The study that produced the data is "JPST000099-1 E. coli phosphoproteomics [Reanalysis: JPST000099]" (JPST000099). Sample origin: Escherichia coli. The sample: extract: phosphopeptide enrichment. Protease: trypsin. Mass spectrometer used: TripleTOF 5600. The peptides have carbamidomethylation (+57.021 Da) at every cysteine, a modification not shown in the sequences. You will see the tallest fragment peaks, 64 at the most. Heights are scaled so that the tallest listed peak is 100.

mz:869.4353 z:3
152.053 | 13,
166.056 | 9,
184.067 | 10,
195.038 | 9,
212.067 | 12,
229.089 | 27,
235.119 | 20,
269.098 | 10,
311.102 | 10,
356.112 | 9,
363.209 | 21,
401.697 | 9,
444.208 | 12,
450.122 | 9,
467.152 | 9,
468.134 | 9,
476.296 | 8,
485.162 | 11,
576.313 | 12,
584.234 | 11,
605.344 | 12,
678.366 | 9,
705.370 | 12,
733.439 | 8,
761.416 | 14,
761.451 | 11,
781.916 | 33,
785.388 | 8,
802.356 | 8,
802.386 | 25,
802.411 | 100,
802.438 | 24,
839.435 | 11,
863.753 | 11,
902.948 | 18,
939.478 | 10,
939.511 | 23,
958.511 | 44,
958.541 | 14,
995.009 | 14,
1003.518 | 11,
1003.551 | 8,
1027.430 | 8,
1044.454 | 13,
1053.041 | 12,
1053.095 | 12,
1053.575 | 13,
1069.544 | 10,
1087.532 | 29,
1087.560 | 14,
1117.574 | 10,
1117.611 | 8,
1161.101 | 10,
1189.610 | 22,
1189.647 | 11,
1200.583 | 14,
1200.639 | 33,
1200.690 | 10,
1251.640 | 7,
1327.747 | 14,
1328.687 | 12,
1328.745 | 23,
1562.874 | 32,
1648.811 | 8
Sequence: NNGSEVQSLDPHKIEGVPESNISR
Estimated confidence: firm
Modified residues: none; Calculated mass: 2605.2732 Da; Intensity explained: 55%; Cleavages seen: 13 of 23; Source protein: Periplasmic oligopeptide-binding protein OppA (oppA, P23843); Organism: Escherichia coli
Ion assignments:
b2-NH3+	212.07
b2+	229.09
internal-PH	235.12
internal-SEVQ	444.21
internal-PHKI	476.30
b5-NH3+	485.16
y5+	576.31
b6-NH3+	584.23
internal-PHKIE	605.34
y14++	781.92
y7-NH3+	785.39
y7+	802.41
y15++	839.44
prec-NH3+++	863.75
b17++	902.95
y17++	939.48
y9+	958.51
y18-NH3++	995.01
y18++	1003.52
b10-NH3+	1027.43
b10+	1044.45
y19++	1053.04
y10-H2O+	1069.54
y10+	1087.53
y20++	1117.57
y21++	1161.10
y22++	1189.61
y11+	1200.64
b15+	1648.81